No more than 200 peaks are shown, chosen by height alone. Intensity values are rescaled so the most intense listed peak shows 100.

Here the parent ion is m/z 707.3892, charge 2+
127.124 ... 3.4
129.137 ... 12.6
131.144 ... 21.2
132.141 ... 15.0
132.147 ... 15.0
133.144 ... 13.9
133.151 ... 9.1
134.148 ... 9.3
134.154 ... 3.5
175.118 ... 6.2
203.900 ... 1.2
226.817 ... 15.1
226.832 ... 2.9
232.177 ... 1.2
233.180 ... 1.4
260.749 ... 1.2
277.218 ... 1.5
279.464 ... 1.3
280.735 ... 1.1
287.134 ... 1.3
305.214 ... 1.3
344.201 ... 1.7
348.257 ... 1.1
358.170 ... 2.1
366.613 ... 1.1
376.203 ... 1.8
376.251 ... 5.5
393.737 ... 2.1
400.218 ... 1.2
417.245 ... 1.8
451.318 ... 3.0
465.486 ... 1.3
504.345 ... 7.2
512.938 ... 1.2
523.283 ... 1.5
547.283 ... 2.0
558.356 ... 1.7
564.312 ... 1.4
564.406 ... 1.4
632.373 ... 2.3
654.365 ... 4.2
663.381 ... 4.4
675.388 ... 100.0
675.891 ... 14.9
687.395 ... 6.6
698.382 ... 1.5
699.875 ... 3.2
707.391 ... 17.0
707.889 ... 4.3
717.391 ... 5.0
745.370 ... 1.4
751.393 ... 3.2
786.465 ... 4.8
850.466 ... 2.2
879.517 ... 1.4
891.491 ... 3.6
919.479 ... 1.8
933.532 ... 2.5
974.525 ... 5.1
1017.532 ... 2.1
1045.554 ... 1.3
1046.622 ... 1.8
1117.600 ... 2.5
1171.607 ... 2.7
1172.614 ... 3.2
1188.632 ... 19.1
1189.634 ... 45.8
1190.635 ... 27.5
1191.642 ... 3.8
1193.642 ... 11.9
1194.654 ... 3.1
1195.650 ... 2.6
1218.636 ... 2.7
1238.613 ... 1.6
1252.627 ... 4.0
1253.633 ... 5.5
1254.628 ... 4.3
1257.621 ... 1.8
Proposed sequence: [TMTpro]-AM[Oxidation]VEVFLER
Posterior probability: 0.90
Monoisotopic mass: 1412.7658 Da | Error: -1.4 ppm | Share of listed intensity explained: 58% | Bonds covered: 6 of 8 | Precursor neutral mass: 1412.764 Da
Fragment assignments: prec-CH4SO²⁺ 675.388, reporter 131.144, prec²⁺ 707.391, reporter 132.141, reporter 132.147, prec-CH4SO²⁺+i 675.891, reporter 133.144, reporter 129.137, reporter 134.148, reporter 133.151, b4-CH4SO 687.395, y1 175.118, b1 376.251, y8-CH4SO 974.525, b5-CH4SO 786.465, y5 663.381, prec²⁺+i 707.889, y7 891.491, reporter 134.154, reporter 127.124, b4 751.393, b6-CH4SO 933.532, b5 850.466, y4-NH3 547.283, y3 417.245, b7-CH4SO 1046.622, b3-CH4SO 558.356, prec-H2O²⁺ 698.382, b2 523.283, y4 564.312, tag ion 305.214, y2-NH3 287.134, y3-NH3 400.218, a1 348.257

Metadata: Proteins were proteolysed with trypsin. Instrument: Orbitrap Fusion Lumos.